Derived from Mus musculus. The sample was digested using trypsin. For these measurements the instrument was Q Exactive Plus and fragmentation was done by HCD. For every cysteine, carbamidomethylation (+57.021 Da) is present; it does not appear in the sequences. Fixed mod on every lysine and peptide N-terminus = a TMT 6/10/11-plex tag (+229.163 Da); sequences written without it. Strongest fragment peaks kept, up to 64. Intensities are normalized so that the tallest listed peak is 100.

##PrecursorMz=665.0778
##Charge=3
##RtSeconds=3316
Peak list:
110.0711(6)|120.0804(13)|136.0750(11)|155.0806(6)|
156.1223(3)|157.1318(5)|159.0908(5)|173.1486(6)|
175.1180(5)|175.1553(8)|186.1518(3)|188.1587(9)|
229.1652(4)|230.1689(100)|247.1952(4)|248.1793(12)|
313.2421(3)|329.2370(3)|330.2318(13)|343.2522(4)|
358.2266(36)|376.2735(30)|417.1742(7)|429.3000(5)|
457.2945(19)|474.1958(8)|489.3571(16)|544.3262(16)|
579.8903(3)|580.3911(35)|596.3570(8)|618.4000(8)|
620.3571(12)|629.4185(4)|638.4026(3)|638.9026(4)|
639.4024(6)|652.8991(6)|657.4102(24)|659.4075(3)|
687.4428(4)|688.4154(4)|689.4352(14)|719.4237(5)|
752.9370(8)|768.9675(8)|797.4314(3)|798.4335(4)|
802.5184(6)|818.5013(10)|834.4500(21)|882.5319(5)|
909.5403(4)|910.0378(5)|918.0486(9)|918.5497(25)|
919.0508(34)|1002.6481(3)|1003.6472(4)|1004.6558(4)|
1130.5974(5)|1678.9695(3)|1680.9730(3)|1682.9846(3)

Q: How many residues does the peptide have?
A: Residues: 11.

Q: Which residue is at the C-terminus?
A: The residue is lysine (K).

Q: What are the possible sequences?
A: QVYVDKLAELK (prob. 99%)

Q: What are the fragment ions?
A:
376.27  y1
489.36  y2
618.40  y3
689.44  y4
802.52  y5
580.39  y6²⁺
687.44  y8²⁺
768.97  y9²⁺
818.50  y10²⁺
358.23  b1
457.29  b2
620.36  b3
719.42  b4
834.45  b5
596.36  b6²⁺
652.90  b7²⁺
688.42  b8²⁺
752.94  b9²⁺
330.23  a1
429.30  a2
659.41  precursor-NH3³⁺
657.41  DKLA internal
136.08  Imm-Y
230.17  cleaved tag

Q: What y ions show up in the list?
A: y1, y2, y3, y4, y5, y6, y8, y9 and y10.

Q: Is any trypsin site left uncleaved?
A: Missed after K6; count 1.

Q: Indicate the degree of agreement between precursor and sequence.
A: The calculated m/z equals 665.0815; accordingly, the error equals -5.6 ppm.